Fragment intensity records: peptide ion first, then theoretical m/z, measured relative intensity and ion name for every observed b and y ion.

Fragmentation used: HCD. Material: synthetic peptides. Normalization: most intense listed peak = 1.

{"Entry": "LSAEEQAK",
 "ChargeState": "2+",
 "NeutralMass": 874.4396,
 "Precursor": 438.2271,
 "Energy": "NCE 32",
 "productMz": [147.113, 201.123, 218.150, 346.208, 475.251, 675.331, 762.363],
 "intensity": [1.00, 0.59, 0.16, 0.23, 0.19, 0.72, 1.00],
 "label": ["y_1", "b_2", "y_2", "y_3", "y_4", "y_6", "y_7"]}

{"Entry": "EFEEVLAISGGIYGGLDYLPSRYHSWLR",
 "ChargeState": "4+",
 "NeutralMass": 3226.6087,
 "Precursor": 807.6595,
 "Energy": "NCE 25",
 "productMz": [175.119, 277.118, 406.161, 535.203, 601.315, 607.313, 634.272, 657.857, 661.667, 699.362, 718.369, 737.376, 739.389, 747.356, 766.387, 796.902, 804.082, 818.393, 827.761, 853.444, 865.455, 881.955, 910.466, 931.477, 984.507, 991.997, 1018.506, 1018.509, 1048.539, 1075.531, 1077.050, 1104.570, 1105.561, 1132.552, 1149.077, 1205.619, 1241.137],
 "intensity": [0.08, 0.07, 0.04, 0.07, 0.12, 0.02, 0.08, 0.04, 0.14, 0.04, 0.05, 0.06, 0.20, 0.09, 0.13, 0.15, 0.07, 0.20, 0.05, 0.09, 0.06, 0.19, 0.74, 0.11, 0.05, 1.00, 0.05, 0.05, 0.10, 0.03, 0.13, 0.06, 0.29, 0.07, 0.38, 0.08, 0.03],
 "label": ["y_1", "b_2", "b_3", "b_4", "y_9++", "y_15+++", "b_5", "y_10++", "y_16+++", "y_17+++", "y_18+++", "y_19+++", "y_11++", "b_6", "y_20+++", "y_12++", "y_21+++", "b_7", "y_22+++", "y_13++", "y_23+++", "y_14++", "y_15++", "b_8", "y_26+++", "y_16++", "b_27+++", "b_9", "y_17++", "b_10", "y_18++", "y_8", "y_19++", "b_11", "y_20++", "y_21++", "y_22++"]}

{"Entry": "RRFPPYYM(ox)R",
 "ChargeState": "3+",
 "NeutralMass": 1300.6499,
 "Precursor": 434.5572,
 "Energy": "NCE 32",
 "productMz": [157.108, 175.119, 230.643, 279.169, 313.210, 322.154, 327.695, 373.171, 409.227, 421.697, 460.278, 485.218, 490.759, 564.276, 573.282, 648.281, 745.334, 817.447, 842.387],
 "intensity": [0.76, 1.00, 0.44, 0.11, 0.19, 0.04, 0.17, 0.12, 0.57, 0.10, 0.10, 0.19, 0.57, 0.12, 0.17, 0.20, 0.28, 0.06, 0.09],
 "label": ["b_2++", "y_1", "b_3++", "b_4++", "b_2", "y_2", "b_5++", "y_5++", "b_6++", "y_6++", "b_3", "y_3", "b_7++", "b_8++", "y_8++", "y_4", "y_5", "b_6", "y_6"]}

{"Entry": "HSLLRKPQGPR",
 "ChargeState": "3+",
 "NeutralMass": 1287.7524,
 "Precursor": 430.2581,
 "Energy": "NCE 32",
 "productMz": [175.119, 225.098, 272.172, 277.656, 304.187, 329.193, 338.182, 341.703, 368.235, 416.761, 419.754, 451.266, 457.252, 476.296, 509.301, 532.838, 554.305, 557.828, 576.354, 607.367, 682.399, 735.462, 838.501],
 "intensity": [0.04, 0.10, 0.01, 0.02, 0.01, 0.02, 0.01, 0.01, 0.01, 0.01, 0.02, 0.01, 0.01, 0.06, 0.01, 0.28, 0.11, 0.01, 1.00, 0.01, 0.05, 0.01, 0.01],
 "label": ["y_1", "b_2", "y_2", "y_5++", "b_5++", "y_3", "b_3", "y_6++", "b_6++", "b_7++", "y_7++", "b_4", "y_4", "y_8++", "b_9++", "y_9++", "y_5", "b_10++", "y_10++", "b_5", "y_6", "b_6", "y_7"]}

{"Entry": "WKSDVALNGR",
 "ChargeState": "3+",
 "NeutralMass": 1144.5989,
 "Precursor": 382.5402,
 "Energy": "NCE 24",
 "productMz": [158.094, 173.595, 175.119, 230.137, 232.140, 259.124, 265.656, 308.658, 315.182, 344.177, 346.183, 459.267, 480.267, 517.241, 530.305, 616.309, 629.373, 687.346, 744.400, 800.430, 831.432],
 "intensity": [0.02, 0.01, 0.06, 0.08, 0.13, 0.05, 0.03, 0.02, 0.03, 0.02, 1.00, 0.95, 0.04, 0.16, 0.36, 0.21, 0.01, 0.26, 0.01, 0.01, 0.01],
 "label": ["b_2++", "y_3++", "y_1", "y_4++", "y_2", "b_4++", "y_5++", "b_5++", "b_2", "b_6++", "y_3", "y_4", "y_9++", "b_4", "y_5", "b_5", "y_6", "b_6", "y_7", "b_7", "y_8"]}

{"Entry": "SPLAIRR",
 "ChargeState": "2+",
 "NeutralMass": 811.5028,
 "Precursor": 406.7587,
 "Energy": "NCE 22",
 "productMz": [175.119, 185.092, 298.176, 314.716, 331.220, 363.243, 369.213, 444.304, 482.297, 515.341, 628.425, 638.398],
 "intensity": [0.97, 0.30, 0.20, 0.26, 0.10, 0.63, 0.28, 0.23, 0.05, 0.47, 0.32, 1.00],
 "label": ["y_1", "b_2", "b_3", "y_5++", "y_2", "y_6++", "b_4", "y_3", "b_5", "y_4", "y_5", "b_6"]}

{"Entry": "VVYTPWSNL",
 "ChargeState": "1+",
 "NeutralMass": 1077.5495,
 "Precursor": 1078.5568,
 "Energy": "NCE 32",
 "productMz": [199.144, 246.145, 333.177, 362.207, 463.255, 519.256, 560.308, 616.309, 717.357, 746.387, 833.419],
 "intensity": [0.18, 0.04, 0.04, 0.14, 0.10, 0.09, 0.03, 1.00, 0.13, 0.02, 0.01],
 "label": ["b_2", "y_2", "y_3", "b_3", "b_4", "y_4", "b_5", "y_5", "y_6", "b_6", "b_7"]}

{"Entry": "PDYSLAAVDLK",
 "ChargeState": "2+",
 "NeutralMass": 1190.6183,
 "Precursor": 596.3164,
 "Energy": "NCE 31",
 "productMz": [147.113, 213.087, 260.197, 375.224, 376.150, 463.182, 474.292, 545.329, 576.266, 616.366, 647.304, 718.341, 729.451, 816.483, 932.436, 979.546, 1094.573],
 "intensity": [0.30, 1.00, 0.54, 0.23, 0.31, 0.17, 0.12, 0.24, 0.07, 0.56, 0.06, 0.10, 0.29, 0.53, 0.11, 0.64, 0.46],
 "label": ["y_1", "b_2", "y_2", "y_3", "b_3", "b_4", "y_4", "y_5", "b_5", "y_6", "b_6", "b_7", "y_7", "y_8", "b_9", "y_9", "y_10"]}

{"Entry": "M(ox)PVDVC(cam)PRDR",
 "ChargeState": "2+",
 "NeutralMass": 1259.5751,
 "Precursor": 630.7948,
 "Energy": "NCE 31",
 "productMz": [175.119, 344.164, 401.703, 459.191, 508.751, 557.277, 802.399, 917.426, 1086.471],
 "intensity": [1.00, 0.17, 0.98, 0.24, 0.16, 0.21, 0.14, 0.17, 0.32],
 "label": ["y_1", "b_3", "y_6++", "b_4", "y_8++", "y_9++", "y_6", "y_7", "b_9"]}

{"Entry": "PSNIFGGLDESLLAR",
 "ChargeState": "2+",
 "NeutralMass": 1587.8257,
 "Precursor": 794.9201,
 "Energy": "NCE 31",
 "productMz": [175.119, 185.092, 246.156, 299.135, 359.240, 412.219, 559.287, 559.356, 688.399, 786.414, 803.426, 916.510, 973.531, 1030.553, 1177.621, 1290.705, 1491.780],
 "intensity": [0.28, 0.14, 0.14, 0.75, 0.06, 0.38, 0.10, 0.08, 0.17, 0.22, 0.25, 0.18, 0.22, 0.94, 1.00, 0.14, 0.09],
 "label": ["y_1", "b_2", "y_2", "b_3", "y_3", "b_4", "b_5", "y_5", "y_6", "b_8", "y_7", "y_8", "y_9", "y_10", "y_11", "y_12", "y_14"]}

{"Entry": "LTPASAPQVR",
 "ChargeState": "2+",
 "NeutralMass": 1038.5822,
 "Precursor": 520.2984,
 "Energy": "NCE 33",
 "productMz": [175.119, 215.139, 413.233, 463.756, 499.299, 570.336, 638.351, 657.368, 728.405, 825.458],
 "intensity": [0.10, 0.12, 1.00, 0.04, 0.24, 0.08, 0.01, 0.41, 0.22, 0.32],
 "label": ["y_1", "b_2", "y_8++", "y_9++", "y_4", "y_5", "b_7", "y_6", "y_7", "y_8"]}

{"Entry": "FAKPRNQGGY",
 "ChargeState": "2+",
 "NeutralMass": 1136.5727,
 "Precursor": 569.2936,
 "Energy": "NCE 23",
 "productMz": [182.081, 219.113, 239.103, 296.124, 347.208, 396.193, 421.735, 450.246, 460.241, 478.757, 495.759, 694.327, 714.405, 791.379, 899.485, 919.474, 956.506, 990.512],
 "intensity": [0.02, 0.06, 0.02, 0.01, 0.12, 0.02, 0.07, 0.10, 0.52, 0.14, 0.10, 0.02, 0.02, 1.00, 0.01, 0.09, 0.02, 0.01],
 "label": ["y_1", "b_2", "y_2", "y_3", "b_3", "y_7++", "b_7++", "b_8++", "y_8++", "b_9++", "y_9++", "y_6", "b_6", "y_7", "b_8", "y_8", "b_9", "y_9"]}

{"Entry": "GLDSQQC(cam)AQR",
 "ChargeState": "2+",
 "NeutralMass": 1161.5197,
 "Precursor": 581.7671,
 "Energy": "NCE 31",
 "productMz": [171.113, 175.119, 286.140, 303.178, 331.656, 373.172, 374.215, 395.685, 439.201, 496.714, 501.230, 534.245, 553.256, 629.289, 662.304, 789.320, 790.362, 860.357, 877.394, 988.415, 992.421],
 "intensity": [0.38, 0.22, 0.27, 0.21, 0.02, 0.09, 0.28, 0.05, 0.09, 0.10, 0.06, 0.65, 0.03, 0.03, 1.00, 0.01, 0.40, 0.09, 0.48, 0.01, 0.67],
 "label": ["b_2", "y_1", "b_3", "y_2", "y_5++", "b_4", "y_3", "y_6++", "y_7++", "y_8++", "b_5", "y_4", "y_9++", "b_6", "y_5", "b_7", "y_6", "b_8", "y_7", "b_9", "y_8"]}

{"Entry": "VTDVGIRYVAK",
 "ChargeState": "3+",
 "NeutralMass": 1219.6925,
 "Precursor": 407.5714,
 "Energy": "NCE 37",
 "productMz": [147.113, 201.123, 218.150, 316.150, 317.218, 403.748, 453.282, 480.282, 510.795, 636.383, 749.467, 806.488, 904.489, 905.557, 1003.557, 1020.584],
 "intensity": [0.59, 0.25, 0.40, 0.05, 0.04, 0.09, 0.19, 0.06, 0.07, 0.14, 0.12, 1.00, 0.12, 0.34, 0.03, 0.12],
 "label": ["y_1", "b_2", "y_2", "b_3", "y_3", "y_7++", "y_8++", "y_4", "y_9++", "y_5", "y_6", "y_7", "b_8", "y_8", "b_9", "y_9"]}